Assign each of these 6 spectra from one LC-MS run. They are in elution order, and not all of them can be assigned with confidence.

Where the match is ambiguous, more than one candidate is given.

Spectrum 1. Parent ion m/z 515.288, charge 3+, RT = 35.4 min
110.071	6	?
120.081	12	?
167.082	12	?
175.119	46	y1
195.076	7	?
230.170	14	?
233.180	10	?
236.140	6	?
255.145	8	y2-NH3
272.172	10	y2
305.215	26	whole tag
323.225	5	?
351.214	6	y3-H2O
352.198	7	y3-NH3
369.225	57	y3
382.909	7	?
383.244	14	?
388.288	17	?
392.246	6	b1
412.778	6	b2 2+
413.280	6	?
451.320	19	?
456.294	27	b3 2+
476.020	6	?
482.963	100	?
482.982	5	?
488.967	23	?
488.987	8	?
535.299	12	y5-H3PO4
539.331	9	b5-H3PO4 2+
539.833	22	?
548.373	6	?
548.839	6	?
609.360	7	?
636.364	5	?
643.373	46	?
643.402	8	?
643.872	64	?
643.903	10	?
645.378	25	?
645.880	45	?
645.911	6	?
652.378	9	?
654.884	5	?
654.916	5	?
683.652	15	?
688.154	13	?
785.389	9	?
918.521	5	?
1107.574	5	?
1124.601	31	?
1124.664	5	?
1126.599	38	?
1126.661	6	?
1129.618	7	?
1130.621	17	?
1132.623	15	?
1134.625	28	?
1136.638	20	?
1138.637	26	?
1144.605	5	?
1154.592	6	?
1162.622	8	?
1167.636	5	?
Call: [TMTpro]-SK[TMTpro]SPS[Phospho]PPR 0.99
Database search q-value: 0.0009; Protein match: Apoptotic chromatin condensation inducer in the nucleus (ACIN1, Q9UKV3); Protein's organism: Homo sapiens

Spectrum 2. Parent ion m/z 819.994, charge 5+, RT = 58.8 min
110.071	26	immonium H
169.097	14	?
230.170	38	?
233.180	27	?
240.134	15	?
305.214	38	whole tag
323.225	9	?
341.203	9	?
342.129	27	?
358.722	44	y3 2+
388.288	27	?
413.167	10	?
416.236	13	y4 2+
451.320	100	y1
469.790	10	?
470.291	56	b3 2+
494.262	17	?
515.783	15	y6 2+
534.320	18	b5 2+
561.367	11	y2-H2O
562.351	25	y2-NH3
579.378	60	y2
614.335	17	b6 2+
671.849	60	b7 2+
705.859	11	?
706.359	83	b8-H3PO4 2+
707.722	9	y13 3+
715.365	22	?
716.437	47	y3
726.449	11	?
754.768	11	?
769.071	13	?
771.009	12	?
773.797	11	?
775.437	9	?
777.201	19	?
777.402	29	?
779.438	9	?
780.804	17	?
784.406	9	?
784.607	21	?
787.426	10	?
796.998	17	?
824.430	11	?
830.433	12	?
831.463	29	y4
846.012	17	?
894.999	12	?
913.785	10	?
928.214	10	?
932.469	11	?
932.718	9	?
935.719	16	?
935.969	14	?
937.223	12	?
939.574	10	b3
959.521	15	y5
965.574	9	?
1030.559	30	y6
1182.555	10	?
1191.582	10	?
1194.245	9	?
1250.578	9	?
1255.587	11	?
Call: [TMTpro]-K[TMTpro]SDGAC[Carbamidomethyl]DS[Phospho]PSS[Phospho]DK[TMTpro]ENSSQIAQDHQK[TMTpro] 0.25; alternatively [TMTpro]-K[TMTpro]SDGAC[Carbamidomethyl]DS[Phospho]PSSDK[TMTpro]ENSS[Phospho]QIAQDHQK[TMTpro] 0.20; alternatively [TMTpro]-K[TMTpro]SDGAC[Carbamidomethyl]DS[Phospho]PSSDK[TMTpro]ENS[Phospho]SQIAQDHQK[TMTpro] 0.15; alternatively [TMTpro]-K[TMTpro]SDGAC[Carbamidomethyl]DS[Phospho]PS[Phospho]SDK[TMTpro]ENSSQIAQDHQK[TMTpro] 0.15; alternatively other 0.25
The site of the modification is ambiguous.

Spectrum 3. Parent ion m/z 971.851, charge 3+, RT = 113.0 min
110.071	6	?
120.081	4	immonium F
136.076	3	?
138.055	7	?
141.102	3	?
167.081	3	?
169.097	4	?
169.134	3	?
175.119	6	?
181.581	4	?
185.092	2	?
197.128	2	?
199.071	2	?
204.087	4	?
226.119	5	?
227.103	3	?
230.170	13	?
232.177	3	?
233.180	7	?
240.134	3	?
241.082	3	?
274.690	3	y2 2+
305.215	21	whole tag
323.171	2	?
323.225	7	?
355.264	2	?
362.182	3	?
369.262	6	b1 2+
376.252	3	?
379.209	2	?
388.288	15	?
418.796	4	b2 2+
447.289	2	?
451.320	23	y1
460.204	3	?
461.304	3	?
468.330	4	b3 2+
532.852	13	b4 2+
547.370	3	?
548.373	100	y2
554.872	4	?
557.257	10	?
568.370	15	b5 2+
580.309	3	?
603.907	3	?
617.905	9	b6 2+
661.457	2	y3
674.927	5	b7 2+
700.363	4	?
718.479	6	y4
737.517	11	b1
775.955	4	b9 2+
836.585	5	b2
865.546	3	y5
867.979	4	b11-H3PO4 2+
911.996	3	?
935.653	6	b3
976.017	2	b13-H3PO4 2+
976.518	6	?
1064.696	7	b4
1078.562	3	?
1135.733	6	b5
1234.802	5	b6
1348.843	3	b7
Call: [TMTpro]-K[TMTpro]VVEAVNSDS[Phospho]DSEFGIPK[TMTpro] 0.80; alternatively [TMTpro]-K[TMTpro]VVEAVNSDSDS[Phospho]EFGIPK[TMTpro] 0.10; alternatively [TMTpro]-K[TMTpro]VVEAVNS[Phospho]DSDSEFGIPK[TMTpro] 0.05
The site of the modification is ambiguous.
Protein match: DNA topoisomerase 2-beta (TOP2B, Q02880); Protein's organism: Homo sapiens

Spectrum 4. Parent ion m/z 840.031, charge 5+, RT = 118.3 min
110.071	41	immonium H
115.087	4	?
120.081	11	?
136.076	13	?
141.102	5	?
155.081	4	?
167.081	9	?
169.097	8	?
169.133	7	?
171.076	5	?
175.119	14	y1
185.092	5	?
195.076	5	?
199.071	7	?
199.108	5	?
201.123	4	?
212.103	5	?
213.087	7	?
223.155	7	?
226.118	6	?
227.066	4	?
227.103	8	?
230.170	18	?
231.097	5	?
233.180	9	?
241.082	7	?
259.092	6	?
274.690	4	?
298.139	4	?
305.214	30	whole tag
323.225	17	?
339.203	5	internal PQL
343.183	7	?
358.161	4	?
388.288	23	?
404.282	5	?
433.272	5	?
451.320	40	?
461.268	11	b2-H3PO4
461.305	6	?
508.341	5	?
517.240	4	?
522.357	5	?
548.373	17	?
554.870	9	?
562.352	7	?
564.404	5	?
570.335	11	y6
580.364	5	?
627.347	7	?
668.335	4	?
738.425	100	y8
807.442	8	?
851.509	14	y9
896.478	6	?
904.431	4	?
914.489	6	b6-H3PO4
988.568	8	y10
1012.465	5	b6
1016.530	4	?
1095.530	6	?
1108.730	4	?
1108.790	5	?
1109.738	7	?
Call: [TMTpro]-SS[Phospho]PQLDPLRK[TMTpro]S[Phospho]PTM[Oxidation]EQAVQTASAHLPAPAAVGR 0.25; alternatively [TMTpro]-SS[Phospho]PQLDPLRK[TMTpro]SPTM[Oxidation]EQAVQTAS[Phospho]AHLPAPAAVGR 0.10; alternatively [TMTpro]-S[Phospho]SPQLDPLRK[TMTpro]S[Phospho]PTM[Oxidation]EQAVQTASAHLPAPAAVGR 0.05; alternatively [TMTpro]-SS[Phospho]PQLDPLRK[TMTpro]SPT[Phospho]M[Oxidation]EQAVQTASAHLPAPAAVGR 0.05; alternatively other 0.55
The site of the modification is ambiguous.

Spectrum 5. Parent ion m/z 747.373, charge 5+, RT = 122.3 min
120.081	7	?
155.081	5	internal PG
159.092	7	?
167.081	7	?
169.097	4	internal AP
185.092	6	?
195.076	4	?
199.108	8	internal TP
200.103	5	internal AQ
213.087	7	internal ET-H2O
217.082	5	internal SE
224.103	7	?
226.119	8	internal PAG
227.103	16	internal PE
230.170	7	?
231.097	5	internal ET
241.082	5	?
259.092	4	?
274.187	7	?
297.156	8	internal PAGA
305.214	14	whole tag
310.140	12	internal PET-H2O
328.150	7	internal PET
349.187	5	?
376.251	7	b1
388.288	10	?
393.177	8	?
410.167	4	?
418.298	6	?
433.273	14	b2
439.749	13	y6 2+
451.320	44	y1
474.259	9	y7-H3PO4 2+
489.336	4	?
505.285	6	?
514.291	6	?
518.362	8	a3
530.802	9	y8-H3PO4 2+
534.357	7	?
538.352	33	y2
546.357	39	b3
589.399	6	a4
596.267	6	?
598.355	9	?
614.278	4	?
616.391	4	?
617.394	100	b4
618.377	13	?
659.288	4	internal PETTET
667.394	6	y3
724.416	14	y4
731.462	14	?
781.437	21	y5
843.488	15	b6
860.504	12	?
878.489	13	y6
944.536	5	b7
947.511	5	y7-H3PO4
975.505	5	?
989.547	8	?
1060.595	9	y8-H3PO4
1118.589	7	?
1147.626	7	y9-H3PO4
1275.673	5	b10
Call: [TMTpro]-AGLAPETTETPAGASETAQATDLSLS[Phospho]PGGESK[TMTpro] 0.99
Protein match: Proline-rich transmembrane protein 2 (PRRT2, Q7Z6L0); Protein's organism: Homo sapiens

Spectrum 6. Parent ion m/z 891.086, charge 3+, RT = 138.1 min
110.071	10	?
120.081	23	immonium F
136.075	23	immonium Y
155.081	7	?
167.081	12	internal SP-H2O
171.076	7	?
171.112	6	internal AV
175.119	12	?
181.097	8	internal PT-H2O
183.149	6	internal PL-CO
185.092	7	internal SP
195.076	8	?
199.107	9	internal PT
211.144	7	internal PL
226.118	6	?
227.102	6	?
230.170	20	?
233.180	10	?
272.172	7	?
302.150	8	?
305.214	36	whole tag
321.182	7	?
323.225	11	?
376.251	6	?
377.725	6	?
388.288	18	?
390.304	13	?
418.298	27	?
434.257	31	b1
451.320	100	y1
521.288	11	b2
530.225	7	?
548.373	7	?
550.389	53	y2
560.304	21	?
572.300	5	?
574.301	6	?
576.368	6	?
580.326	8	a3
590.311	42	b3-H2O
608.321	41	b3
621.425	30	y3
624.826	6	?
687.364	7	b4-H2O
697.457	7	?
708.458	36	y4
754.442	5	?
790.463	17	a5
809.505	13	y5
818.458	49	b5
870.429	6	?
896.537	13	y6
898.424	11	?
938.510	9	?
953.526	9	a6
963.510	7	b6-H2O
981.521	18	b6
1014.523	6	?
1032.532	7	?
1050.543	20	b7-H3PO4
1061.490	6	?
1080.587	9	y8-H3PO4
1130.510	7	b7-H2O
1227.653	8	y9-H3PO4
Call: [TMTpro]-ESSPLYS[Phospho]PTFS[Phospho]DSTSAVK[TMTpro] 0.95
Protein match: Microtubule-associated protein 1B (MAP1B, P46821); Protein's organism: Homo sapiens

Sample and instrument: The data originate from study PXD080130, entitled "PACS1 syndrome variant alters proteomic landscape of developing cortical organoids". The sample was sourced from Homo sapiens. The sample: material: cortical organoids. The digestion used trypsin. The instrument in this experiment was Orbitrap Fusion Lumos; ions were fragmented by HCD.